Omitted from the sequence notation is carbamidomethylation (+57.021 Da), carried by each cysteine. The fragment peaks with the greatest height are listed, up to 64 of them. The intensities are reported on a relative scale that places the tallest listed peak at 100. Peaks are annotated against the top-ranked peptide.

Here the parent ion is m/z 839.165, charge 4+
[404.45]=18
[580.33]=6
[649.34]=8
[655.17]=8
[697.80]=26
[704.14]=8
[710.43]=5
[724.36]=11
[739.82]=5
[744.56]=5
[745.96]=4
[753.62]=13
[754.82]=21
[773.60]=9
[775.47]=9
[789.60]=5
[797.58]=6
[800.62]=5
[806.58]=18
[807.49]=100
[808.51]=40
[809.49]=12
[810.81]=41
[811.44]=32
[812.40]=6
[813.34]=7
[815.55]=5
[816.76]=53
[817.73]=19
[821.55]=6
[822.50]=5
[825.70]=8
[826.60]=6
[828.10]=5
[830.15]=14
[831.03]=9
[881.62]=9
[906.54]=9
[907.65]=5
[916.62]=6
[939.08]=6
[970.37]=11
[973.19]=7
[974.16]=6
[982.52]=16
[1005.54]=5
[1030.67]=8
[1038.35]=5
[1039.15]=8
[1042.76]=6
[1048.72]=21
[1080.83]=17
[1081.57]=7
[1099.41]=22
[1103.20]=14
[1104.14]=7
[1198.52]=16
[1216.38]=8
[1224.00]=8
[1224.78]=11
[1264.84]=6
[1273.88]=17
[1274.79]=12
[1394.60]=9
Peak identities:
807.49	y7
808.51	y7 iso1
404.45	y7 2+
1273.88	b23 2+
1080.83	y29 3+
1103.20	b20 2+
753.62	b14 2+
881.62	b16 2+
906.54	y8
1224.00	b22 2+
797.58	b7
907.65	y8 iso1
710.43	y6
First choice: IPETLENEHTGNAVQQNSIENQVPPETHVK isolated at M+1
Est. probability: 0.35
Other possibilities: IPETLENEHTGN[+0.9840]AVQQNSIENQVPPETHVK [0.20]; IPETLEN[+0.9840]EHTGNAVQQNSIENQVPPETHVK [0.15]; IPETLENEHTGNAVQQN[+0.9840]SIENQVPPETHVK [0.05]

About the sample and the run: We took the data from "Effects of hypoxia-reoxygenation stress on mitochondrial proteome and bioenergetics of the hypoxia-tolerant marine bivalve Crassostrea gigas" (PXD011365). The sample under study is from Magallana gigas. Sample conditions: material: gill mitochondria; extract: phosphoprotein-enriched mitochondrial proteins. Digest: trypsin. Fragment tolerance: 0.5 m/z.